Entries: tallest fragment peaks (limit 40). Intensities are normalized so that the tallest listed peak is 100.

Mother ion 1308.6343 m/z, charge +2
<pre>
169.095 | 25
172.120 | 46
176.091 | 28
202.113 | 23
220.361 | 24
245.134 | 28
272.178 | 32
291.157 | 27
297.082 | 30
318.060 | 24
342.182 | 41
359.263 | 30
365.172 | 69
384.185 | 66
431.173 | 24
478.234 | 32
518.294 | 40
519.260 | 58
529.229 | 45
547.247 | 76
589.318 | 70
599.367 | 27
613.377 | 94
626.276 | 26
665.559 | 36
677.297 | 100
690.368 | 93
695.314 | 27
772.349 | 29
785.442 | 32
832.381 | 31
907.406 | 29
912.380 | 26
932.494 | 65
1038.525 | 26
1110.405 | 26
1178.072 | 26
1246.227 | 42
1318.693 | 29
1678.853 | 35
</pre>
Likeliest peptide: MIPASQYFSSGETSVVELTAEELK, probability 0.90
Modifications: none
Elemental formula: C115H182N26O41S
Monoisotopic mass: 2615.2677 Da
Error: -5.2 ppm
Explained intensity: 26%
Bonds covered: 7 of 23
Observed mass: 2615.254 Da
Order taken from the database: M1-I2, A4-F8, S9-E12, T13-V16, E17-L18, A20-K24
Assignments:
b2: 245.134
b3: 342.182
y5: 589.318
y6: 690.368
y7-H2O: 785.442
y8: 932.494
y22-NH3^2+: 1178.072
y12: 1318.693
y16: 1678.853

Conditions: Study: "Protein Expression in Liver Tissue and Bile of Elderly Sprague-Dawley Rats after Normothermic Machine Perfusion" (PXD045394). In terms of species, the sample is from Rattus norvegicus. Conditions of this sample: strain: Sprague-Dawley; material: liver tissue. Protease used: trypsin. Acquired on impact II.